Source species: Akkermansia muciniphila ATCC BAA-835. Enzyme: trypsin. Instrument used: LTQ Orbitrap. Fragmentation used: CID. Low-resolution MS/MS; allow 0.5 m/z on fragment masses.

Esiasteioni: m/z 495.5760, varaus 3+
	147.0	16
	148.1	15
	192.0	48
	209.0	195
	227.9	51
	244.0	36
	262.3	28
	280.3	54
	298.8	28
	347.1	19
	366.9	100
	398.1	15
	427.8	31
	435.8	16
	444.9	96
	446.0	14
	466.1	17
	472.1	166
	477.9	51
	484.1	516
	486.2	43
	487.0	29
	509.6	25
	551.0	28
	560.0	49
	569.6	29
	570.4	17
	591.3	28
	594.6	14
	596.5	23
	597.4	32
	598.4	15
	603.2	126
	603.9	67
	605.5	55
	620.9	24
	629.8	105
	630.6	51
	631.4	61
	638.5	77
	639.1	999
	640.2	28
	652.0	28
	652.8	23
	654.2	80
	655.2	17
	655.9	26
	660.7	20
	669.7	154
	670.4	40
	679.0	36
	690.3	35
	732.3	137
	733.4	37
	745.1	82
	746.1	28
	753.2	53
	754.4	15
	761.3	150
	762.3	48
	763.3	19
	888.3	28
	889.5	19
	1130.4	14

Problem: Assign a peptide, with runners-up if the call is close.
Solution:
1. AHASTEGVTHFAEK | firm

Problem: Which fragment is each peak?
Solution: 639.1 y12 2+; 209.0 b2; 472.1 y13 3+; 669.7 b13 2+; 732.3 y6; 603.2 y11 2+; 629.8 y12-H2O 2+; 366.9 y6 2+ or b4; 444.9 y8 2+; 654.2 b7; 631.4 y5; 605.5 b12 2+; 280.3 b3; 753.2 b8; 560.0 y10 2+; 733.4 y6 M+1; 597.4 b6; 427.8 b9 2+; 888.3 y8; 889.5 y8 M+1; 655.2 b7 M+1; 754.4 b8 M+1; 598.4 b6 M+1